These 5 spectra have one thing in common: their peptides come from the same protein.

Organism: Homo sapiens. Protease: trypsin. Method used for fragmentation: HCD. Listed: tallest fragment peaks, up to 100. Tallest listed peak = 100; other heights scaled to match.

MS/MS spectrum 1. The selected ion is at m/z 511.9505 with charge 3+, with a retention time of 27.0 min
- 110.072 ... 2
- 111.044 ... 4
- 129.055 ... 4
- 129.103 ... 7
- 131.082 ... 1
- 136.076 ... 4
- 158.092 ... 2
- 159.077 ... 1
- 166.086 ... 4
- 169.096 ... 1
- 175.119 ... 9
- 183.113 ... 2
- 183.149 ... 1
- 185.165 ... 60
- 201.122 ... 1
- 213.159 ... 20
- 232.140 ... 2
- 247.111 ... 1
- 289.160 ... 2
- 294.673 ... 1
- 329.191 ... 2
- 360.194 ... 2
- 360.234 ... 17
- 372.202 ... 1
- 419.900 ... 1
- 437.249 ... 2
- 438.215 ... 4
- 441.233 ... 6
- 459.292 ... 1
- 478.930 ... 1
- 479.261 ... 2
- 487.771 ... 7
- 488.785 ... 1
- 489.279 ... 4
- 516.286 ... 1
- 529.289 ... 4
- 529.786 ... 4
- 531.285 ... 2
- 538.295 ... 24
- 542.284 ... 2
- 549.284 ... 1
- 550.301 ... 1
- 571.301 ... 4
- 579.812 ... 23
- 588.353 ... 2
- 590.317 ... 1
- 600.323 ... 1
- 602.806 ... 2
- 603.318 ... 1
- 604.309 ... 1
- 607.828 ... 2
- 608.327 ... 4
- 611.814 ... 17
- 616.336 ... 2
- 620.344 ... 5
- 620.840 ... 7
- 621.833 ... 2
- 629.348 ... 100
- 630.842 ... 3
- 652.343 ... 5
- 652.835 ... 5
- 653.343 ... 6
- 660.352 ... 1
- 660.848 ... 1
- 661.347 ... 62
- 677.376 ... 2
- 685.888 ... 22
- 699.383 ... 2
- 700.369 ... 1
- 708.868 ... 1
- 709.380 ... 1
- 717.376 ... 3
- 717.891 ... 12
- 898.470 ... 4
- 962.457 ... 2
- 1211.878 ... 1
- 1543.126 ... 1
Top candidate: VIVM(ox)TTREVEKGR [0.99]
Fragment ions: b6 = 661.347, a2 = 185.165, y9^2+ = 538.295, y10-CH4SO^2+ = 579.812, y12-CH4SO^2+ = 685.888, b2 = 213.159, y3 = 360.234, y10^2+ = 611.814, y12^2+ = 717.891, y1 = 175.119, y8^2+ = 487.771, y11-NH3^2+ isotope = 653.343, y11^3+ = 441.233, y11-NH3^2+ = 652.835, y11-H2O^2+ = 652.343, y9-NH3^2+ = 529.786, y9-H2O^2+ = 529.289, y4 = 489.279, y6 = 717.376, y2 = 232.140, y10-H2O^2+ = 602.806, y7^2+ = 437.249, y5 = 588.353, internal-IVM(ox) = 360.194, y1-NH3 = 158.092, y6-H2O = 699.383, y8-NH3^2+ = 479.261, y12-NH3^2+ = 709.380, y6-NH3 = 700.369, internal-VM(ox) = 247.111, y12^3+ = 478.930, y5^2+ = 294.673

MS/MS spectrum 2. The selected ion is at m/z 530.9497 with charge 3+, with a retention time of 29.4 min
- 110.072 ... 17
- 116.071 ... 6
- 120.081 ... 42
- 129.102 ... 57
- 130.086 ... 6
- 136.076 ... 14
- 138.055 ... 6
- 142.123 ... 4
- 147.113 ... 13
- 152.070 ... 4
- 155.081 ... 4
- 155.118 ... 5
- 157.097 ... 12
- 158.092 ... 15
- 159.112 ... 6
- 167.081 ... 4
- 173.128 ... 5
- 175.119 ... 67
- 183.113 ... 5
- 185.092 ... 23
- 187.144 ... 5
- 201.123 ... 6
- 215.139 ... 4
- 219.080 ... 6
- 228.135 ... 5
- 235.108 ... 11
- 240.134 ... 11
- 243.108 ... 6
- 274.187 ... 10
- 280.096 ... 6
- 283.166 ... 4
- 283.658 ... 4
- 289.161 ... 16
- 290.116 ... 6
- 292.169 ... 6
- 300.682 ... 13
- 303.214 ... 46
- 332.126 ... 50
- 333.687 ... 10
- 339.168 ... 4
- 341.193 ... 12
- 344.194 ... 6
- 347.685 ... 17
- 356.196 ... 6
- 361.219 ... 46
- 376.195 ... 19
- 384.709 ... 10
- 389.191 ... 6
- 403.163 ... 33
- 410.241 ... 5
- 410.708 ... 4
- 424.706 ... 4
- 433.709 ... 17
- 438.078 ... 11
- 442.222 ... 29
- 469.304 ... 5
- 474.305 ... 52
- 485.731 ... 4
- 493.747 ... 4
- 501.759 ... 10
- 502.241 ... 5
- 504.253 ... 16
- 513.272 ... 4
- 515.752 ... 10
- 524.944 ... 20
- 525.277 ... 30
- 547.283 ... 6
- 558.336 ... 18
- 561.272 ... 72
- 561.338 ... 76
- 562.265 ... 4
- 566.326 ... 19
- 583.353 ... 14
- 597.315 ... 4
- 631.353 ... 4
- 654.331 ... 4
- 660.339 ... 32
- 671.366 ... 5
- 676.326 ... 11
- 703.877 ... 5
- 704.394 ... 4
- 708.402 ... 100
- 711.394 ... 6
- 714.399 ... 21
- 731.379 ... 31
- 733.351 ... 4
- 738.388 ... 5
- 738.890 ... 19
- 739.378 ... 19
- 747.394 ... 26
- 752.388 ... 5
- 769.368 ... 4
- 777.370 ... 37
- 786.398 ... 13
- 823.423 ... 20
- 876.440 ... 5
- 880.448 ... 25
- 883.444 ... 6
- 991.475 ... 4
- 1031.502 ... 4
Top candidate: PSRKNQGDFSLSVR [0.99]
Fragment ions: y6 = 708.402, y5 = 561.338, y1 = 175.119, y4 = 474.305, y3 = 361.219, imm F = 120.081, prec-NH3^3+ = 525.277, b8^2+ = 442.222, y13^2+ = 747.394, y8 = 880.448, b2 = 185.092, y7 = 823.423, prec-H2O^3+ = 524.944, b7-NH3^2+ = 376.195, b8-NH3^2+ = 433.709, b6-NH3^2+ = 347.685, y1-NH3 = 158.092, b3 = 341.193, a2 = 157.097, internal-FS = 235.108, y2 = 274.187, b7^2+ = 384.709, b9^2+ = 515.752, b8 = 883.444, b5^2+ = 292.169, y3-NH3 = 344.194, b6^2+ = 356.196, internal-SL = 201.123, internal-NQ = 243.108, b6 = 711.394, internal-SL-H2O = 183.113, y12^2+ = 703.877, y13-H2O^2+ = 738.388, internal-SL-CO = 173.128, b5-NH3^2+ = 283.658, y9-NH3 = 991.475, b2-H2O = 167.081, b5-H2O^2+ = 283.166

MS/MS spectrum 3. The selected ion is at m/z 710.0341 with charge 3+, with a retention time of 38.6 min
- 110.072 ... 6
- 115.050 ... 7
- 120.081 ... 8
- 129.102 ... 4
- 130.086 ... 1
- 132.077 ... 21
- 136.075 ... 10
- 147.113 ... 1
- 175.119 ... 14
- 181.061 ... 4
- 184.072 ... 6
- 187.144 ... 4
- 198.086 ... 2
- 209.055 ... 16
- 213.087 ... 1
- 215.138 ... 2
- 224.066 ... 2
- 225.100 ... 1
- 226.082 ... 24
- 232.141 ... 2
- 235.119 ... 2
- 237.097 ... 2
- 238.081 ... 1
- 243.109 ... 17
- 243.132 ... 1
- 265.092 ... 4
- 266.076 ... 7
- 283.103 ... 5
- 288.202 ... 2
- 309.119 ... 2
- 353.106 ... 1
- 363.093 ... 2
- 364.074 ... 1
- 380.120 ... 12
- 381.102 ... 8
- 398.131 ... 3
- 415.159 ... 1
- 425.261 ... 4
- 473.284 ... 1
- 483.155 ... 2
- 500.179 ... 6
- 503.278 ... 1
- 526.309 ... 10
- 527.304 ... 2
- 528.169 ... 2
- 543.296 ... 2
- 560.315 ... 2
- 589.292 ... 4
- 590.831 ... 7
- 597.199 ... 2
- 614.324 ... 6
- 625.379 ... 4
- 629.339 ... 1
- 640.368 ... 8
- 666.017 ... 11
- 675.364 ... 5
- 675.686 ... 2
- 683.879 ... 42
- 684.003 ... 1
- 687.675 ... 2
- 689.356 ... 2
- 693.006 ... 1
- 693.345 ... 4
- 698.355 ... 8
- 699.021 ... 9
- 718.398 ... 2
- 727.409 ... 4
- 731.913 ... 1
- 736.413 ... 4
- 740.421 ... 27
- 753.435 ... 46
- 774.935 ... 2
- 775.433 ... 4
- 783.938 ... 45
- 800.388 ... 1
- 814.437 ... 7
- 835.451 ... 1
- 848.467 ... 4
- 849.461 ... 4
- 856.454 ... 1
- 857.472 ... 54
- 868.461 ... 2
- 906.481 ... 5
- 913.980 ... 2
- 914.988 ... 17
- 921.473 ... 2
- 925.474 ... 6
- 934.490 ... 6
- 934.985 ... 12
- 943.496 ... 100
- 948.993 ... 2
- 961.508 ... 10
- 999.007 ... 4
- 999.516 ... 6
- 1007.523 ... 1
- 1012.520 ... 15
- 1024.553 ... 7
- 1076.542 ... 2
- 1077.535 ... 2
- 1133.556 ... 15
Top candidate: NQGDFSLSVRVGDQVTHIR [0.99]
Fragment ions: y17^2+ = 943.496, y15^2+ = 857.472, y6 = 753.435, y14^2+ = 783.938, y12^2+ = 683.879, y13^2+ = 740.421, b2-NH3 = 226.082, b2 = 243.109, y16^2+ = 914.988, y1 = 175.119, y17-NH3^2+ = 934.985, y4 = 526.309, y11^2+ = 640.368, imm F = 120.081, y9 = 1024.553, y10^2+ = 590.831, imm H = 110.072, y17-H2O^2+ = 934.490, y18-NH3^2+ isotope = 999.516, b3-NH3 = 283.103, y12-NH3^2+ = 675.364, y6-NH3 = 736.413, y3 = 425.261, y15-H2O^2+ = 848.467, y5 = 625.379, y18-NH3^2+ = 999.007, b4-NH3 = 398.131, y2 = 288.202, y14-H2O^2+ = 774.935, y7 = 868.461, y13-NH3^2+ = 731.913, b4 = 415.159, y18^2+ = 1007.523, b2-H2O = 225.100

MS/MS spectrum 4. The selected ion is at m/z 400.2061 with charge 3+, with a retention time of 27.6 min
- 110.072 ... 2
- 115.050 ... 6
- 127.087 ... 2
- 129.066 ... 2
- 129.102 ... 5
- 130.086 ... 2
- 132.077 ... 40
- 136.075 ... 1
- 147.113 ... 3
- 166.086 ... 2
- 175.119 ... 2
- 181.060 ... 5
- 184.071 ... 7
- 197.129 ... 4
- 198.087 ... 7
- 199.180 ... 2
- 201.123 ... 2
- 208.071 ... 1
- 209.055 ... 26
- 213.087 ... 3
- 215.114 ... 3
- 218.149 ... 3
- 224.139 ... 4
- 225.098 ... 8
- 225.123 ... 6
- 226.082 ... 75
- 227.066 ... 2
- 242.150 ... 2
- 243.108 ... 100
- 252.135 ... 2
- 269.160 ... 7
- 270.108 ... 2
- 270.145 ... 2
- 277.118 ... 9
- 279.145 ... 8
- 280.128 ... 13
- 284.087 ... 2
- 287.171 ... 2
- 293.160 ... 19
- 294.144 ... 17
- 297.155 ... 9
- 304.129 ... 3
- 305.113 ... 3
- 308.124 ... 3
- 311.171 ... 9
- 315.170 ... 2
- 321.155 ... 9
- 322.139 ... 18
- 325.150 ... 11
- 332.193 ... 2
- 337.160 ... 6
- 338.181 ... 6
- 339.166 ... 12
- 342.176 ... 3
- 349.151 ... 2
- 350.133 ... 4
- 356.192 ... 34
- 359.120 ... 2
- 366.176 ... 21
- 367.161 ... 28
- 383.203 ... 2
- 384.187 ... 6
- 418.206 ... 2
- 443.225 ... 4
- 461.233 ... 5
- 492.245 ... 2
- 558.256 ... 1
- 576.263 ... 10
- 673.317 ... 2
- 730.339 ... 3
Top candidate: NQLLGPDENAK [0.99]
Fragment ions: b2 = 243.108, b2-NH3 = 226.082, b3 = 356.192, b3-NH3 = 339.166, y5 = 576.263, b2-H2O = 225.098, b3-H2O = 338.181, y6^2+ = 337.160, y1-H2O = 129.102, y4 = 461.233, y4-H2O = 443.225, y1 = 147.113, a2 = 215.114, y2 = 218.149, internal-PD = 213.087, y7 = 730.339, y3 = 332.193, internal-QL = 242.150, y2-NH3 = 201.123, y3-NH3 = 315.170, y1-NH3 = 130.086, y6 = 673.317, internal-DEN = 359.120, internal-GPD = 270.108, y5-H2O = 558.256

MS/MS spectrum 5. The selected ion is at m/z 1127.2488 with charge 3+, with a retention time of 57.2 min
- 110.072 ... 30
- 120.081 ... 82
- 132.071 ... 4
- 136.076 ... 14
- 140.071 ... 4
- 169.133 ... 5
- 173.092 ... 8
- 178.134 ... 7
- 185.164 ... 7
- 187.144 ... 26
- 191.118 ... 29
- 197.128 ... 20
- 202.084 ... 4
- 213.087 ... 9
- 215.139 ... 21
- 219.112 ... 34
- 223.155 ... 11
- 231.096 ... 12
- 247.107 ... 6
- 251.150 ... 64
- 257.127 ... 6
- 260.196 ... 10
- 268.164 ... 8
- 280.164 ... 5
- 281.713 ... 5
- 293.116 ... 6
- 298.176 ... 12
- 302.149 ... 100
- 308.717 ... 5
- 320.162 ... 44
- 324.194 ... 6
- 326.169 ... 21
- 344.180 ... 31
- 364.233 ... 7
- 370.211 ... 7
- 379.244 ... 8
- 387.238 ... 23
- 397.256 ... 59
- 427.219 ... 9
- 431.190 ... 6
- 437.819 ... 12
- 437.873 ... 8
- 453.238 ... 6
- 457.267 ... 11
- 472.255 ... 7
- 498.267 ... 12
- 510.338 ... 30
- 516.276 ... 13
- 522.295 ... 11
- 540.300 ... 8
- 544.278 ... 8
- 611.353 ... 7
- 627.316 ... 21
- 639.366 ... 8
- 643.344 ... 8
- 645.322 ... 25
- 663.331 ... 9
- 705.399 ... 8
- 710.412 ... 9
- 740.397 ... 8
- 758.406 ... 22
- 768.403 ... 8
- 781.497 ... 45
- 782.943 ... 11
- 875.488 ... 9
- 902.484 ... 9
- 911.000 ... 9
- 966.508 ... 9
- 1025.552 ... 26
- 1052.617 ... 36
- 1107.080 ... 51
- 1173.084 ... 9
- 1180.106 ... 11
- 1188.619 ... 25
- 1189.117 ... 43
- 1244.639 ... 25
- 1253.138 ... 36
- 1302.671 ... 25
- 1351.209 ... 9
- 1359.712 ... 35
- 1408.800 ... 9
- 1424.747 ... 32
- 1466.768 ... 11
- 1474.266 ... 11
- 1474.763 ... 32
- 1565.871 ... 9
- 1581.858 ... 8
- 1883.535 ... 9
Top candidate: FATLTELVEYYTQQQGVLQDRDGTIIHLK [0.99]
Fragment ions: b3-H2O = 302.149, imm F = 120.081, internal-IH = 251.150, y3 = 397.256, y19^2+ = 1107.080, y7 = 781.497, b3 = 320.162, y20^2+ isotope = 1189.117, y21^2+ = 1253.138, y9 = 1052.617, b2 = 219.112, y25^2+ isotope = 1474.763, internal-LTE = 344.180, y4 = 510.338, imm H = 110.072, a2 = 191.118, internal-TL-CO = 187.144, y18^2+ = 1025.552, y20^2+ = 1188.619, b6-H2O = 645.322, y21-NH3^2+ = 1244.639, y22^2+ = 1302.671, b7-H2O = 758.406, internal-TL = 215.139, internal-LTE-H2O = 326.169, internal-TL-H2O = 197.128, imm Y = 136.076, b5-H2O = 516.276, internal-TE = 231.096, y20-NH3^2+ = 1180.106, y14^2+ = 782.943, internal-IH-CO = 223.155, y25^2+ = 1474.266, internal-LTEL = 457.267, y2 = 260.196, internal-TE-H2O = 213.087, y16-NH3^2+ = 902.484, y16^2+ = 911.000, y17-NH3^2+ = 966.508, y12 = 1408.800, b6 = 663.331, b8 = 875.488, y3-H2O = 379.244, internal-AT = 173.092, internal-IIH = 364.233

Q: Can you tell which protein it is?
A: Tyrosine-protein phosphatase non-receptor type 6 (PTPN6, P29350).

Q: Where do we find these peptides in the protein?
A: PSRKNQGDFSLSVR (31-44), NQGDFSLSVRVGDQVTHIR (35-53), FATLTELVEYYTQQQGVLQDRDGTIIHLK (69-97), NQLLGPDENAK (309-319), VIVMTTREVEKGR (346-358).

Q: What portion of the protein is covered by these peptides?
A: 76 of 595 amino acid residues (13%).